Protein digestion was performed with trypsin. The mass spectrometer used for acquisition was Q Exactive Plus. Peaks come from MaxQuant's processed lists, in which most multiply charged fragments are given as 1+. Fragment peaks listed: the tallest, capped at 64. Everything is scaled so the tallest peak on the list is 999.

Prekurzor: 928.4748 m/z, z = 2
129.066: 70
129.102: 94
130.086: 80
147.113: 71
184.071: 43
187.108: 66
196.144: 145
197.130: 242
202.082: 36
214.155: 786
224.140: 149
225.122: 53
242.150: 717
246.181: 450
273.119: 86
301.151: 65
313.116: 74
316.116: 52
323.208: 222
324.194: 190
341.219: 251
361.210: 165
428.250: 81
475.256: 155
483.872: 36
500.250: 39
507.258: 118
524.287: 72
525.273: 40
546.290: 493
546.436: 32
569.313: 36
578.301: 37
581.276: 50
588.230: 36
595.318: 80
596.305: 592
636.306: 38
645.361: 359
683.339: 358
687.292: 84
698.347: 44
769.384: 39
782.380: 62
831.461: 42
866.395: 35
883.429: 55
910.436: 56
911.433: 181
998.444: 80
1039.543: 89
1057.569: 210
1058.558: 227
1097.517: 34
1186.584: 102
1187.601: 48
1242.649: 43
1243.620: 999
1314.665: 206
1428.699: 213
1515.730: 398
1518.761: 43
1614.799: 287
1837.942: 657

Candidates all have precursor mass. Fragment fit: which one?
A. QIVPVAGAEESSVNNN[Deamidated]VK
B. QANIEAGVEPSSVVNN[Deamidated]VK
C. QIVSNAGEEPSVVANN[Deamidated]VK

QIVSNAGEEPSVVANN[Deamidated]VK, option C. A count of matched b and y ions gives 8 for A, 4 for B and 17 for C.

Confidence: very high
Explained peaks:
129.066 internal AG
129.102 y1-H2O
130.086 y1-NH3
147.113 y1
184.071 internal SN-H2O
187.108 internal VS
202.082 internal SN
214.155 a2
224.140 b2-H2O
225.122 b2-NH3
242.150 b2
246.181 y2
273.119 internal SNA
301.151 internal VSN
316.116 internal GEE
323.208 b3-H2O
324.194 b3-NH3
341.219 b3
361.210 y3
428.250 b4
475.256 y4
524.287 b5-H2O
525.273 b5-NH3
546.290 y5
595.318 b6-H2O
596.305 b6-NH3
645.361 y6
782.380 b8-NH3
831.461 y8
910.436 b9-H2O
1039.543 y10-H2O
1057.569 y10
1058.558 y10 13C
1186.584 y11
1187.601 y11 13C
1243.620 y12
1314.665 y13
1428.699 y14
1515.730 y15
1614.799 y16